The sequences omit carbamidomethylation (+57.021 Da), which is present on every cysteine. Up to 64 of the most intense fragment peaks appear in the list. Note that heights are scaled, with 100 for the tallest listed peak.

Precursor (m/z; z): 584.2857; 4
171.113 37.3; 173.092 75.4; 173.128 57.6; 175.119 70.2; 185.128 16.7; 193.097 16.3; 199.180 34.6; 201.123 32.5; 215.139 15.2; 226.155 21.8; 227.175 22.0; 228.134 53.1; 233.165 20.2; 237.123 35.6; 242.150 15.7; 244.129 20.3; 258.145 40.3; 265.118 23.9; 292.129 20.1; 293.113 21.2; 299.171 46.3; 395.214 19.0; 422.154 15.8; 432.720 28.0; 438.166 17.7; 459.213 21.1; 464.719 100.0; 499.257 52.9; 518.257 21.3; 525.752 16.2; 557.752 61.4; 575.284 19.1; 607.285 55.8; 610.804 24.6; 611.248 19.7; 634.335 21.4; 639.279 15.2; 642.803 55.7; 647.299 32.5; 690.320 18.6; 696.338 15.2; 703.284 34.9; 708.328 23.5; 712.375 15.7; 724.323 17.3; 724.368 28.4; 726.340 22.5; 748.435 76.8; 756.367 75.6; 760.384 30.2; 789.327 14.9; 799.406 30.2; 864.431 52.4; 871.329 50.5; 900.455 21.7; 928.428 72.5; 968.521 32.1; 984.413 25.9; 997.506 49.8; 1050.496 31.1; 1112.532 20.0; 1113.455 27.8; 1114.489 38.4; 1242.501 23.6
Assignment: IGFDGYAVGGLAVGEPKEDM[+15.9949]HR
Assignment confidence: fairly confident
Could also be: none close
Modifications: oxidation on M20 | Chemical formula: C102H156N28O33S | Theoretical neutral mass: 2333.1110 Da | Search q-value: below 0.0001 | From protein: Queuine tRNA-ribosyltransferase (tgt, B6EK65) | Residues: 205-226 | Taxon: Aliivibrio salmonicida | Measured neutral mass: 2333.114 Da
Identified fragments: [(171.113, "b2+"), (175.119, "y1+"), (228.134, "internal AVG"), (242.150, "internal GLA"), (292.129, "internal GYA"), (299.171, "internal GGLA"), (395.214, "y3-CH4SO+"), (432.720, "y7-CH4SO++"), (459.213, "y3+"), (464.719, "y7++"), (525.752, "y9-CH4SO++"), (557.752, "y9++"), (575.284, "y10-CH4SO++"), (607.285, "y10++"), (610.804, "y11-CH4SO++"), (642.803, "y11++"), (696.338, "a7+"), (703.284, "y5+"), (724.323, "b7+"), (724.368, "y14-CH4SO++"), (756.367, "y14++"), (864.431, "y7-CH4SO+"), (928.428, "y7+"), (1050.496, "y9-CH4SO+"), (1114.489, "y9+")]

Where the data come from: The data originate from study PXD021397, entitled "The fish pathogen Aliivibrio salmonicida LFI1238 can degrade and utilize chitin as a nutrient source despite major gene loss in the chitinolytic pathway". Sample: Aliivibrio salmonicida LFI1238. The sample: strain: LFI1238; medium: minimal medium with 1% beta-chitin as sole carbon source; time: mid-exponential phase. Digestion: trypsin. Which instrument and fragmentation? Q Exactive and HCD.